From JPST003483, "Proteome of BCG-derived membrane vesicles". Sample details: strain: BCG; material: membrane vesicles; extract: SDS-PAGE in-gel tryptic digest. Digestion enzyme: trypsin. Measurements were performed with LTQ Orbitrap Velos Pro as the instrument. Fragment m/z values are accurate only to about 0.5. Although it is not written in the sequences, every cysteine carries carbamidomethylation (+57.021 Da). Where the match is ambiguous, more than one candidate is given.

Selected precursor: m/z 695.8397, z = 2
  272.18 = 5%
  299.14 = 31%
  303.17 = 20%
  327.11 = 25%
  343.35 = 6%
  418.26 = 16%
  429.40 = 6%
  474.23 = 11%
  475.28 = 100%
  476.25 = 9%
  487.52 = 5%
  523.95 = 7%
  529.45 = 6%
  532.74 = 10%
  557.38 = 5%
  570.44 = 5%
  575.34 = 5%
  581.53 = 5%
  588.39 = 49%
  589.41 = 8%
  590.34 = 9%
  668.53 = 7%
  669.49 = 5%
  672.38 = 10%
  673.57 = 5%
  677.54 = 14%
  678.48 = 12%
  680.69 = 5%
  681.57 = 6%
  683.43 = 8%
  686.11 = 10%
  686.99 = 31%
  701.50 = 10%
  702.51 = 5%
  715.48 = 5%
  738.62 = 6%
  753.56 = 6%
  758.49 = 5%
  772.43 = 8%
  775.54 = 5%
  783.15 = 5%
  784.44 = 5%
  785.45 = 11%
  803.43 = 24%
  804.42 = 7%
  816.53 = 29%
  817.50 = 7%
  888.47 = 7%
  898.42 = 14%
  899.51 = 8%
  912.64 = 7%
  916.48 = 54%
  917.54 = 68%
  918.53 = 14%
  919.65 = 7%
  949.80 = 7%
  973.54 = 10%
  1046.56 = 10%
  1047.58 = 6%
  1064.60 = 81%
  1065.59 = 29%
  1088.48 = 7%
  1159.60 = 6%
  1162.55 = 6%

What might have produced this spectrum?
#1 YYFTDLLGDAGR (99%)

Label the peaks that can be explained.
475.28: y5+; 1064.60: y10+; 917.54: y9+; 916.48: b7+; 588.39: y6+; 299.14: a2+; 686.99: parent-H2O++; 1065.59: y10+ M+1; 816.53: y8+; 327.11: b2+; 803.43: b6+; 303.17: y3+; 418.26: y4+; 918.53: y9+ M+1; 898.42: b7-H2O+; 785.45: b6-H2O+; 474.23: b3+; 672.38: b5-H2O+; 973.54: b8+; 1046.56: y10-H2O+; 701.50: y7+; 532.74: y10++; 476.25: y5+ M+1; 589.41: y6+ M+1; 683.43: y7-H2O+; 888.47: a7+; 1088.48: b9+; 817.50: y8+ M+1; 804.42: b6+ M+1; 1159.60: b10+; 575.34: b4+; 673.57: b5-H2O+ M+1; 557.38: b4-H2O+; 570.44: y6-H2O+; 702.51: y7+ M+1

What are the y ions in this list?
y3, y4, y5, y6, y7, y8, y9 and y10.

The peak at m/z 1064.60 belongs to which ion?
m/z: 1064.60 | Ion: y10+ | Description: the last 10 residues (FTDLLGDAGR), charge 1+

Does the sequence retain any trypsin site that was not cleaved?
Missed cleavages: none.